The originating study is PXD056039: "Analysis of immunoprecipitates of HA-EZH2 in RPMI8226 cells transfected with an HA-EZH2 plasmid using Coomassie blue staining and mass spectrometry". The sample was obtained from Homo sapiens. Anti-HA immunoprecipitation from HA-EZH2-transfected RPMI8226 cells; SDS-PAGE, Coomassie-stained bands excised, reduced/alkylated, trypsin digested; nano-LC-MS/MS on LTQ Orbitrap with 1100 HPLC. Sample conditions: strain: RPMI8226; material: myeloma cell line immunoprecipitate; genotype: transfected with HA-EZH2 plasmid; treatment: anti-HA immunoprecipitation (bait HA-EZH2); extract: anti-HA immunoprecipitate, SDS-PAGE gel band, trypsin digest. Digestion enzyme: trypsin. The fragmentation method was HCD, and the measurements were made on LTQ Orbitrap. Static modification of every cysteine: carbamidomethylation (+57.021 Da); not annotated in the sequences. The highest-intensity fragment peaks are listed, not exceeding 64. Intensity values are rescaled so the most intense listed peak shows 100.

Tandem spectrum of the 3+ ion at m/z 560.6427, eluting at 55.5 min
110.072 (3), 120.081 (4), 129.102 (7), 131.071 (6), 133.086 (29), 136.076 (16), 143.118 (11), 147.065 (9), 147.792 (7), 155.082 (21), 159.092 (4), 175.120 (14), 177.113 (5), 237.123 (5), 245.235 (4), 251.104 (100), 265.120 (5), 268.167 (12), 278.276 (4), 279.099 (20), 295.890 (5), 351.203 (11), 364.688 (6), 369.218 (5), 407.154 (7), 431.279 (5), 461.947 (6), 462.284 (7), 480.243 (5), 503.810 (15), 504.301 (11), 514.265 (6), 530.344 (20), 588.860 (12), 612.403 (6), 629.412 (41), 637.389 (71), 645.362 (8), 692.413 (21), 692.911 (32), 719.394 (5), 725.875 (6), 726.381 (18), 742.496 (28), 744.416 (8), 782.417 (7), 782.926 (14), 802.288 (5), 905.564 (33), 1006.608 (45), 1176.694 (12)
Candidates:
- DYQPGITYIVVQKR, probability 0.99
Molecular formula: C77H122N20O22
Calculated mass: 1678.9043 Da
Intensity explained: 70%
Cleavages seen: 10 of 13
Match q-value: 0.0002
Precursor neutral mass: 1678.906 Da
Residues the ladder does not order: D1-Y2, G5-I6, Q12-K13
Peak labels: 136.076: immonium Y; 155.082: int PG; 175.120: y1; 237.123: int TY-CO; 251.104: a2; 265.120: int TY; 268.167: int PGI; 279.099: b2; 369.218: int PGIT; 407.154: b3; 431.279: y3; 503.810: y8++; 530.344: y4; 588.860: y10++; 629.412: y5; 637.389: y11++; 645.362: int PGITYI; 692.413: y12-H2O++; 692.911: y12-NH3++; 742.496: y6; 905.564: y7; 1006.608: y8